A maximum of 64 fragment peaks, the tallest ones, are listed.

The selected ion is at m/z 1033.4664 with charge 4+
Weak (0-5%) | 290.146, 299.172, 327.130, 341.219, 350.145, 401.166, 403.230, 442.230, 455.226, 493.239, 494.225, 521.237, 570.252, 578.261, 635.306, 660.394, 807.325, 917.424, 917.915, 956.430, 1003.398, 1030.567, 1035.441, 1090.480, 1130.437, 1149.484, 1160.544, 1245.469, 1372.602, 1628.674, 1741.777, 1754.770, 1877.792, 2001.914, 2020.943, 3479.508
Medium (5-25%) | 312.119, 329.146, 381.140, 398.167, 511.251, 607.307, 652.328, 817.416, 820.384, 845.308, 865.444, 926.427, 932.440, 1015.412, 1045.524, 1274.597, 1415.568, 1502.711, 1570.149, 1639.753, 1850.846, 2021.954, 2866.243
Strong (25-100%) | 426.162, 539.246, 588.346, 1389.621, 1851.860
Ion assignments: y2 (290.146), y3 (403.230), y5 (588.346), y7 (817.416), y8 (932.440), y9 (1045.524), y10 (1160.544), y11 (1274.597), y12 (1389.621), y13 (1502.711), y14 (1639.753), y14^2 (820.384), y15 (1754.770), y16 (1851.860), y16^2 (926.427), y18 (2021.954), y25 (2866.243), y31 (3479.508), b3 (312.119), b4 (426.162), b5 (539.246), b6 (652.328), b8 (865.444), b17^2 (917.915), y12-NH3 (1372.602), y16-H2O^2 (917.424), y36-NH3^2 (2001.914), b5-H2O (521.237), b6-NH3 (635.306), a4 (398.167), a5 (511.251), int ANL (299.172), int DPN (327.130), int NVD (329.146), int NLL (341.219), int PDH (350.145), int DLGD (401.166), int LNVD (442.230), int PNDK (455.226), int PNDKD (570.252), int PDHID (578.261)
Peptide call: [Gln->pyro-Glu]-QEANLLNVDLGDPNDKDC[Carbamidomethyl]DGIPDHIDNDLDNDGKIDR
P(correct): 99%
Mods: cyclisation to pyroglutamate on the N-terminus and carbamidomethylation on C18
Molecular formula: C169H264N50O69S
Precursor error: -1.0 ppm
Intensity explained: 81%
Cleavages seen: 21 of 36
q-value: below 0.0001
Neutral mass: 4129.836 Da

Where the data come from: The specimen is from Schistosoma mansoni. enzyme=trypsin.